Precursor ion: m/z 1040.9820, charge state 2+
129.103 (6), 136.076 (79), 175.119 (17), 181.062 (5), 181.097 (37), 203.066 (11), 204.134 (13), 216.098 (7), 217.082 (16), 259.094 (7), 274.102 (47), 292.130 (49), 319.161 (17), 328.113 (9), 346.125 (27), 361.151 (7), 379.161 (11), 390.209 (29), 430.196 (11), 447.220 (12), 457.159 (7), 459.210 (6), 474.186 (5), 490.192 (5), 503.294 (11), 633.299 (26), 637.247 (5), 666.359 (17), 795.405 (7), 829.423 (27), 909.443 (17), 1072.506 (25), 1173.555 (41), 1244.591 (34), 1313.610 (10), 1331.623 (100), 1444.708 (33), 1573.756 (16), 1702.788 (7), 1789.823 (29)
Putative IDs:
  YQSEEISATYNEYISQR	0.90
Modified residues: none | Formula: C90H133N23O34 | Calculated monoisotopic mass: 2079.9385 Da | Residues the ladder does not order: Y1-Q2, S15-Q16
Peak labels:
129.103 6 none
136.076 79 imm Y
175.119 17 y1
181.062 5 none
181.097 37 none
203.066 11 none
204.134 13 none
216.098 7 internal-QS
217.082 16 internal-SE
259.094 7 internal-EE
274.102 47 none
292.130 49 b2
319.161 17 none
328.113 9 internal-SEE-18
346.125 27 internal-SEE
361.151 7 b3-18
379.161 11 b3
390.209 29 y3
430.196 11 none
447.220 12 none
457.159 7 none
459.210 6 internal-SEEI
474.186 5 internal-QSEE
490.192 5 b4-18
503.294 11 y4
633.299 26 none
637.247 5 b5
666.359 17 y5
795.405 7 y6
829.423 27 none
909.443 17 y7
1072.506 25 y8
1173.555 41 y9
1244.591 34 y10
1313.610 10 y11-18
1331.623 100 y11
1444.708 33 y12
1573.756 16 y13
1702.788 7 y14
1789.823 29 y15

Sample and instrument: The study's record names Spodoptera frugiperda and Trichoplusia ni. Experimental condition: strain: Sf21; material: cells; extract: tryptic peptides, high pH reversed-phase prefractionated; method: MaxQuant Andromeda peak list, HCD FTMS. The digest was prepared with trypsin. These are deconvoluted peaks, so an ion of higher charge, the precursor included, can appear at its 1+ m/z.